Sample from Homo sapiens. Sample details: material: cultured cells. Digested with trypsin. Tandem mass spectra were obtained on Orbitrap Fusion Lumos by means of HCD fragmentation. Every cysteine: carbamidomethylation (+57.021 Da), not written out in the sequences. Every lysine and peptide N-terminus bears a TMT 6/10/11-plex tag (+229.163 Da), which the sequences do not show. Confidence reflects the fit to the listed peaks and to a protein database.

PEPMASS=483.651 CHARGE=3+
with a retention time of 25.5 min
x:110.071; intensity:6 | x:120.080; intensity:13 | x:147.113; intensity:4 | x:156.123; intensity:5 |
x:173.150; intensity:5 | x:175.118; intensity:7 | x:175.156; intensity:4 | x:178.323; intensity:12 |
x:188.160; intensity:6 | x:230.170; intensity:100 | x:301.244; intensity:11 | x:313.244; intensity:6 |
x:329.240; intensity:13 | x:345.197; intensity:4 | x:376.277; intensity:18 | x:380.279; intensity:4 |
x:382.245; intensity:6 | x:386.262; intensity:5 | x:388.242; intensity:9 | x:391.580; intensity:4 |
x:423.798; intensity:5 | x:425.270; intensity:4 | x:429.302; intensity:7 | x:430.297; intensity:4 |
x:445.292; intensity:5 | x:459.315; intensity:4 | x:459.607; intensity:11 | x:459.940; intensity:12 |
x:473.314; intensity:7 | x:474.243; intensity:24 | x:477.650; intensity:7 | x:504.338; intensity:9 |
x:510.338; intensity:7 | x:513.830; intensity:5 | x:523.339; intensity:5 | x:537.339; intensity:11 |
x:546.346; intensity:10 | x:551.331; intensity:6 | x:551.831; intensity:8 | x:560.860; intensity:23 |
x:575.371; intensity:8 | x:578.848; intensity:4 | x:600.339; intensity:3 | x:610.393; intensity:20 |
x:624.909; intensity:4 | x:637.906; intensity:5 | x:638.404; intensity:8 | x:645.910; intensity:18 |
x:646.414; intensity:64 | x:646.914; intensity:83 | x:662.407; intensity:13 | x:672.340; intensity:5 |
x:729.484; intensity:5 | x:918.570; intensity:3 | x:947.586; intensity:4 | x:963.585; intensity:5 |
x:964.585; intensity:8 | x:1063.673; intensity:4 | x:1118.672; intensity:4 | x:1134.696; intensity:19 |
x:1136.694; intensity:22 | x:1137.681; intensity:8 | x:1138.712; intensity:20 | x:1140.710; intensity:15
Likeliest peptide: VTKSAQK
ID confidence: 99%
Modifications: only the fixed ones
Theoretical neutral mass: 1447.9331 Da
Bond coverage: 6 of 6
Order taken from the database: none
Peak assignments:
x:110.071; intensity:6; assignment:? | x:120.080; intensity:13; assignment:? | x:147.113; intensity:4; assignment:? | x:156.123; intensity:5; assignment:? |
x:173.150; intensity:5; assignment:? | x:175.118; intensity:7; assignment:? | x:175.156; intensity:4; assignment:? | x:178.323; intensity:12; assignment:? |
x:188.160; intensity:6; assignment:? | x:230.170; intensity:100; assignment:tag ion | x:301.244; intensity:11; assignment:a(1) | x:313.244; intensity:6; assignment:? |
x:329.240; intensity:13; assignment:b(1) | x:345.197; intensity:4; assignment:? | x:376.277; intensity:18; assignment:y(1) | x:380.279; intensity:4; assignment:? |
x:382.245; intensity:6; assignment:? | x:386.262; intensity:5; assignment:? | x:388.242; intensity:9; assignment:? | x:391.580; intensity:4; assignment:? |
x:423.798; intensity:5; assignment:? | x:425.270; intensity:4; assignment:? | x:429.302; intensity:7; assignment:? | x:430.297; intensity:4; assignment:? |
x:445.292; intensity:5; assignment:? | x:459.315; intensity:4; assignment:? | x:459.607; intensity:11; assignment:? | x:459.940; intensity:12; assignment:? |
x:473.314; intensity:7; assignment:b(5)(2+) | x:474.243; intensity:24; assignment:? | x:477.650; intensity:7; assignment:p-18(3+) | x:504.338; intensity:9; assignment:y(2) |
x:510.338; intensity:7; assignment:y(5)(2+) | x:513.830; intensity:5; assignment:? | x:523.339; intensity:5; assignment:? | x:537.339; intensity:11; assignment:b(6)(2+) |
x:546.346; intensity:10; assignment:? | x:551.331; intensity:6; assignment:? | x:551.831; intensity:8; assignment:? | x:560.860; intensity:23; assignment:y(6)(2+) |
x:575.371; intensity:8; assignment:y(3) | x:578.848; intensity:4; assignment:? | x:600.339; intensity:3; assignment:? | x:610.393; intensity:20; assignment:? |
x:624.909; intensity:4; assignment:? | x:637.906; intensity:5; assignment:? | x:638.404; intensity:8; assignment:? | x:645.910; intensity:18; assignment:? |
x:646.414; intensity:64; assignment:? | x:646.914; intensity:83; assignment:? | x:662.407; intensity:13; assignment:y(4) | x:672.340; intensity:5; assignment:? |
x:729.484; intensity:5; assignment:? | x:918.570; intensity:3; assignment:? | x:947.586; intensity:4; assignment:? | x:963.585; intensity:5; assignment:? |
x:964.585; intensity:8; assignment:? | x:1063.673; intensity:4; assignment:? | x:1118.672; intensity:4; assignment:? | x:1134.696; intensity:19; assignment:? |
x:1136.694; intensity:22; assignment:? | x:1137.681; intensity:8; assignment:? | x:1138.712; intensity:20; assignment:? | x:1140.710; intensity:15; assignment:?